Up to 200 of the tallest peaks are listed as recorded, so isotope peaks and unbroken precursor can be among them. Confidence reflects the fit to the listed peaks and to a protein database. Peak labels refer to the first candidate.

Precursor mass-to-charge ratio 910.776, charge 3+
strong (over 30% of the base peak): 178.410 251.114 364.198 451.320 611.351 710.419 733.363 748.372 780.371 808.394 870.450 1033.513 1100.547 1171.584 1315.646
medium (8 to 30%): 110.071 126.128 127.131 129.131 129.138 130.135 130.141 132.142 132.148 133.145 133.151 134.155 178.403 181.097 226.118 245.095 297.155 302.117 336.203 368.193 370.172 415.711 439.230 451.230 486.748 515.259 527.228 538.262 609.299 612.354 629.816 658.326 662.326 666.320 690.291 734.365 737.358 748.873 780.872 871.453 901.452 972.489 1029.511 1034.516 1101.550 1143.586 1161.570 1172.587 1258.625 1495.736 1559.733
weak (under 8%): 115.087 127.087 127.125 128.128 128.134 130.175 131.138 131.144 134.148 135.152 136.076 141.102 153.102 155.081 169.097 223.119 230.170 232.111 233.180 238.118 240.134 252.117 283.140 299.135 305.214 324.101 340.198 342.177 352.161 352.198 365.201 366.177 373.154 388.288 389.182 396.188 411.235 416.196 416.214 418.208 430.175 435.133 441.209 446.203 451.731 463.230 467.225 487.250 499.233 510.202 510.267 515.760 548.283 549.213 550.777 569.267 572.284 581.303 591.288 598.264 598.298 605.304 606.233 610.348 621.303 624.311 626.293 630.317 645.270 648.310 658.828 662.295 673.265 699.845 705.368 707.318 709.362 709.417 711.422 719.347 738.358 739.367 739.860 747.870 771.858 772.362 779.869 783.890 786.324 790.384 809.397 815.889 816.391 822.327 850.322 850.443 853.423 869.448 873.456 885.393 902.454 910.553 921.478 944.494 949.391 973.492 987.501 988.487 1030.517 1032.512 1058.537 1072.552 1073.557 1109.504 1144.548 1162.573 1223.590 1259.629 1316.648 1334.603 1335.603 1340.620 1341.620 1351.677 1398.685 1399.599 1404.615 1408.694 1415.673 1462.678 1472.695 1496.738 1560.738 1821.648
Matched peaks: 451.32 [y1 +K(tmtpro)] | 611.35 [y2 +C(cam)] | 710.42 [y3 +V] | 870.45 [y4 +C(cam)] | 1033.51 [y5 +Y] | 1161.57 [y6 +Q] | 1258.63 [y7 +P] | 629.82 [y7(2+)] | 1315.65 [y8 +G] | 658.33 [y8(2+)] | 1462.68 [y9 +M(ox)] | 1559.73 [y10 +P] | 780.37 [y10(2+)] | 815.89 [y11(2+) +A] | 251.11 [b2 +(ac)-AH] | 364.20 [b3 +I] | 548.28 [b5 +PS] | 605.30 [b6 +G] | 662.33 [b7 +G] | 733.36 [b8 +A] | 415.71 [b9(2+) +P] | 901.45 [b10 +A] | 451.23 [b10(2+)] | 972.49 [b11 +A] | 486.75 [b11(2+)] | 1029.51 [b12 +G] | 515.26 [b12(2+)] | 1100.55 [b13 +A] | 550.78 [b13(2+)] | 1171.58 [b14 +A] | 1415.67 [b16 +PM(ox)] | 1472.70 [b17 +G] | 853.42 [y4-NH3] | 1144.55 [y6-NH3] | 621.30 [y7-NH3(2+)] | 1398.69 [y9-CH4SO] | 1495.74 [y10-CH4SO] | 748.37 [y10-CH4SO(2+)] | 771.86 [y10-NH3(2+)] | 783.89 [y11-CH4SO(2+)] | 1351.68 [b16-CH4SO] | 1408.69 [b17-CH4SO] | 223.12 [a2] | 336.20 [a3] | 705.37 [a8] | 873.46 [a10] | 944.49 [a11] | 1072.55 [a13] | 1143.59 [a14] | 127.09 [int. GP-CO] | 141.10 [int. AP-CO] | 155.08 [int. GP] | 169.10 [int. AP] | 226.12 [int. PQ] | 240.13 [int. APA] | 245.10 [int. PM(ox)] | 283.14 [int. GPQ] | 297.16 [int. GAPA] | 299.14 [int. PSGG] | 302.12 [int. PM(ox)G] | 324.10 [int. YC(cam)] | 368.19 [int. PAAGA] | 370.17 [int. PSGGA] | 373.15 [int. APM(ox)G] | 389.18 [int. PQY] | 430.18 [int. M(ox)GPQ] | 439.23 [int. PAAGAA] | 446.20 [int. GPQY] | 467.23 [int. PSGGAP] | 527.23 [int. PM(ox)GPQ] | 549.21 [int. PQYC(cam)] | 690.29 [int. PM(ox)GPQY] | 110.07 [imm(H)] | 136.08 [imm(Y)] | 305.21 [intact tag] | 126.13 [tag reporter] | 127.13 [tag reporter] | 127.13 [tag reporter] | 128.13 [tag reporter] | 128.13 [tag reporter] | 129.13 [tag reporter] | 129.14 [tag reporter] | 130.14 [tag reporter] | 130.14 [tag reporter] | 131.14 [tag reporter] | 131.14 [tag reporter] | 132.14 [tag reporter] | 132.15 [tag reporter] | 133.15 [tag reporter] | 133.15 [tag reporter] | 134.15 [tag reporter] | 134.16 [tag reporter] | 135.15 [tag reporter] | 252.12 [b2+i] | 365.20 [b3+i] | 416.21 [b9(2+)+i] | 451.73 [b10(2+)+i] | 487.25 [b11(2+)+i] | 515.76 [b12(2+)+i] | 612.35 [y2+i] | 630.32 [y7(2+)+i] | 658.83 [y8(2+)+i] | 711.42 [y3+i] | 734.37 [b8+i] | 748.87 [y10-CH4SO(2+)+i] | 772.36 [y10-NH3(2+)+i] | 780.87 [y10(2+)+i] | 816.39 [y11(2+)+i] | 871.45 [y4+i] | 902.45 [b10+i] | 973.49 [b11+i] | 1030.52 [b12+i] | 1034.52 [y5+i] | 1073.56 [a13+i] | 1101.55 [b13+i] | 1162.57 [y6+i] | 1172.59 [b14+i] | 1259.63 [y7+i] | 1316.65 [y8+i] | 1496.74 [y10-CH4SO+i] | 1560.74 [y10+i]
Possible sequences:
* (ac)-AHIPSGGAPAAGAAPM(ox)GPQYC(cam)VC(cam)K(tmtpro) 0.99
Theoretical neutral mass: 2729.3049 Da
Cleavages seen: 21 of 23
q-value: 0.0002
Source protein: Copine-2 (CPNE2, Q96FN4)
Residues: 2-25
Taxon: Homo sapiens
Order not shown by the fragments: A1-H2, P4-S5

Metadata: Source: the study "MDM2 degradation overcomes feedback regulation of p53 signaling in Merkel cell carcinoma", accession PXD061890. The sample material stems from Homo sapiens. enzyme=trypsin. Data were collected with HCD fragmentation on Orbitrap Fusion Lumos.